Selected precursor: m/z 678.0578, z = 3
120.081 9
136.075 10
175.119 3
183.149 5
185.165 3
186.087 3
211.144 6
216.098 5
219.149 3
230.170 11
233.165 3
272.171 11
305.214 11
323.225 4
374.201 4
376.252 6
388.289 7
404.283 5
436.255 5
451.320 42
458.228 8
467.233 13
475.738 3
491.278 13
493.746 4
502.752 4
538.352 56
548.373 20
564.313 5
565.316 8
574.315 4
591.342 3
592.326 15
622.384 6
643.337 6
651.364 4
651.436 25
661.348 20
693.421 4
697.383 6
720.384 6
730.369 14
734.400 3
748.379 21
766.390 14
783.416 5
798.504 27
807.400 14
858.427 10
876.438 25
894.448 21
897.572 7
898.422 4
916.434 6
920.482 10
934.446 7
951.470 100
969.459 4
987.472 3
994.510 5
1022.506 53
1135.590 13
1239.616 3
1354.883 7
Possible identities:
- (tmtpro)-ADTSSQGALVFLSK(tmtpro) (very strong, 99%)
Mods: a TMTpro tag on the N-terminus and a TMTpro tag on K14
Chemical formula: C78[13C]14H152N18[15N]4O28
Error: +0.9 ppm
Share of listed intensity explained: 66%
Backbone bonds with an ion: 12 of 13
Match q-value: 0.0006
Protein's organism: Mus musculus
Neutral mass: 2031.152 Da
Ion assignments: 120.081 [immonium F]; 186.087 [int. QG]; 216.098 [int. SQ]; 305.214 [whole tag]; 376.252 [b1+]; 451.320 [y1+]; 491.278 [b2+]; 538.352 [y2+]; 574.315 [b3-H2O+]; 592.326 [b3+]; 651.436 [y3+]; 661.348 [b4-H2O+]; 748.379 [b5-H2O+]; 766.390 [b5+]; 798.504 [y4+]; 876.438 [b6-H2O+]; 894.448 [b6+]; 897.572 [y5+]; 934.446 [b7-NH3+]; 951.470 [b7+]; 994.510 [a8+]; 1022.506 [b8+]; 1135.590 [b9+]

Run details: Sample species: Mus musculus. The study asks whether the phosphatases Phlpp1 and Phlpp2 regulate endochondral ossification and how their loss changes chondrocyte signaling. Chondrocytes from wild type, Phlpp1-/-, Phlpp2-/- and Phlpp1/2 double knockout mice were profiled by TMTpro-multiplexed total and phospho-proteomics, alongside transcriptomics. Protease: trypsin. These spectra were measured on Orbitrap Fusion Lumos.